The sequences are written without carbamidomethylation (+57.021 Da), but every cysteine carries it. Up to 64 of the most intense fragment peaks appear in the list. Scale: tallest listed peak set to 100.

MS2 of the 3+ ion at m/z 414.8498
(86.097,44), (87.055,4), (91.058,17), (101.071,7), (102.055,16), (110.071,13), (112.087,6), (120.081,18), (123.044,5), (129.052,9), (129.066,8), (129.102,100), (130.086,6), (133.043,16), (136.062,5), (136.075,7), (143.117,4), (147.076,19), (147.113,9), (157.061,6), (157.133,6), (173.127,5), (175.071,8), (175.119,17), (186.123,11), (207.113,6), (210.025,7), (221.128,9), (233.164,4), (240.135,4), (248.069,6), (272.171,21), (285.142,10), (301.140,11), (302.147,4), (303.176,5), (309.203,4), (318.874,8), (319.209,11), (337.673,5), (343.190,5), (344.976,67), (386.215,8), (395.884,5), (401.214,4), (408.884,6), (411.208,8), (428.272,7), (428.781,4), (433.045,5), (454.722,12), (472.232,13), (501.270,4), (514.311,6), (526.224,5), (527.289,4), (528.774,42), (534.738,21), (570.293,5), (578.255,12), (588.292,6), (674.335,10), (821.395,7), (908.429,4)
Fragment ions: y1 at 175.119; y2 at 272.171; y3 at 386.215; y4 at 514.311; y5 at 674.335; y5++ at 337.673; y6++ at 411.208; y7++ at 454.722; y8++ at 534.738; y9++ at 578.255; b2 at 175.071; y8-NH3++ at 526.224; b2-H2O at 157.061; a2 at 147.076; immonium N at 87.055; immonium R-NH3 at 112.087; immonium F at 120.081; immonium C(cam) at 133.043
Likeliest peptide: SSCSFCKNPR [0.99]
PTMs: only the fixed ones
Monoisotopic mass: 1241.5281 Da
Precursor error: -0.4 ppm
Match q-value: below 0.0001
Protein match: RNA-binding protein 6 (RBM6, P78332)
Species: Homo sapiens
Order not shown by the fragments: none

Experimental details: Species listed for the study: Homo sapiens and Mus musculus. Proteolysis: trypsin. For these measurements the instrument was Q Exactive.